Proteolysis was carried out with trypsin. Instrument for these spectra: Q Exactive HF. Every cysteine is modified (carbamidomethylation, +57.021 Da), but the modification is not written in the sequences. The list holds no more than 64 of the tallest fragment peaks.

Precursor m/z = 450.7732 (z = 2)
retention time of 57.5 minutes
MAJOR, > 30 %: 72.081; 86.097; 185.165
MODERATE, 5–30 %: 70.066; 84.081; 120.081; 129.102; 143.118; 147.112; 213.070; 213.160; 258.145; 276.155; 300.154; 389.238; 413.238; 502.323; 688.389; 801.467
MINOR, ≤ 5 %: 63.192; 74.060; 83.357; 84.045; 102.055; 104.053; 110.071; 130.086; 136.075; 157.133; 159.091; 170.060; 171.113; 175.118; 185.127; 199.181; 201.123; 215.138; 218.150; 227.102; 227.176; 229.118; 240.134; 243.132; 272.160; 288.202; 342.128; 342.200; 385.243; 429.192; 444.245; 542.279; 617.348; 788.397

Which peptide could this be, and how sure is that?
VLADLLEK
Assignment confidence: 0.99
Alternatives: none in contention

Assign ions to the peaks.
86.097 immonium L/I | 72.081 immonium V | 185.165 a2 | 300.154 int. LAD | 688.389 y6 | 129.102 y1-H2O | 276.155 y2 | 258.145 y2-H2O | 84.081 immonium K-NH3 | 213.160 b2 | 147.112 y1 | 502.323 y4 | 389.238 y3 | 413.238 int. LADL | 801.467 y7 | 617.348 y5 | 229.118 int. DL | 130.086 y1-NH3 | 342.200 int. DLL | 243.132 int. LE | 157.133 int. LA-CO | 215.138 int. LE-CO | 84.045 immonium E-H2O | 201.123 int. DL-CO | 185.127 int. LA | 199.181 int. LL-CO | 227.176 int. LL | 102.055 immonium E

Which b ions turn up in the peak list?
b2.